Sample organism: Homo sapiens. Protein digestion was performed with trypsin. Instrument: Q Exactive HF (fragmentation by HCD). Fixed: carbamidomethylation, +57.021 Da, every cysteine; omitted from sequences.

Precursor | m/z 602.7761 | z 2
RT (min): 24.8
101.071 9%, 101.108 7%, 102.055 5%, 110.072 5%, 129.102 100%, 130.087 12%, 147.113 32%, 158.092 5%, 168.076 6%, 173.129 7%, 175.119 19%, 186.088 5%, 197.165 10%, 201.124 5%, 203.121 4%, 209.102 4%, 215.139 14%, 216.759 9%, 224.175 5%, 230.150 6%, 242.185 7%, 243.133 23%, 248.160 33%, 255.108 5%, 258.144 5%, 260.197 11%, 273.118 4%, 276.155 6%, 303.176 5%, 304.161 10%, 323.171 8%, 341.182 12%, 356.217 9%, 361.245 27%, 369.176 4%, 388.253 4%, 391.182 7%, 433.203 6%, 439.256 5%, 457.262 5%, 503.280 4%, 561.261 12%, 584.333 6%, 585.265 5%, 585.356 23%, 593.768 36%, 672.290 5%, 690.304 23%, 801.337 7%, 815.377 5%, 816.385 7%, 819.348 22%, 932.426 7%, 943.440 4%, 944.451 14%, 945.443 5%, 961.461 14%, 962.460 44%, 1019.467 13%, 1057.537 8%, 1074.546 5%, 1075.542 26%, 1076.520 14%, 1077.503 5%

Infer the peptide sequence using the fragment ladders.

Converting the precursor at m/z 602.7761 (2+) to neutral mass gives 1203.538 Da.

Reading from the C-terminal end, the y series starts at water plus a proton (19.018):
y1 175.119: +156.101 = R
y2 304.161: +129.042 = E
y3 433.203: +129.042 = E
y4 561.261: +128.058 = Q
y5 690.304: +129.043 = E
y6 819.348: +129.044 = E
y7 932.426: +113.078 = L/I
y8 1019.467: +87.041 = S
Delta mass, final y ion to intact peptide (MH+): 185.08 = a mass that would fit A + N, or G + Q

b series (read from the N-terminus; start 1.007, a proton):
b2 186.088: +185.081 = a mass that would fit A + N, or G + Q
b3 273.118: +87.030 = S

Partial sequence: [185.081 Da]SLEEQEER. Leu and Ile weigh the same, so both are written L.

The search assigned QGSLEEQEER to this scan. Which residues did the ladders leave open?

185.081 = QG (calculated 185.080)
The whole peptide comes to 1203.537 Da, against 1203.538 measured.

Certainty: near certain, 99%
What each peak is:
m/z 101.071: a1
m/z 102.055: imm(E)
m/z 158.092: a2
m/z 168.076: b2-H2O
m/z 175.119: y1
m/z 186.088: b2
m/z 255.108: b3-H2O
m/z 258.144: int(GSL)
m/z 273.118: b3
m/z 304.161: y2
m/z 369.176: b4-NH3
m/z 433.203: y3
m/z 561.261: y4
m/z 593.768: p-H2O²⁺
m/z 672.290: y5-H2O
m/z 690.304: y5
m/z 801.337: y6-H2O
m/z 819.348: y6
m/z 932.426: y7
m/z 1019.467: y8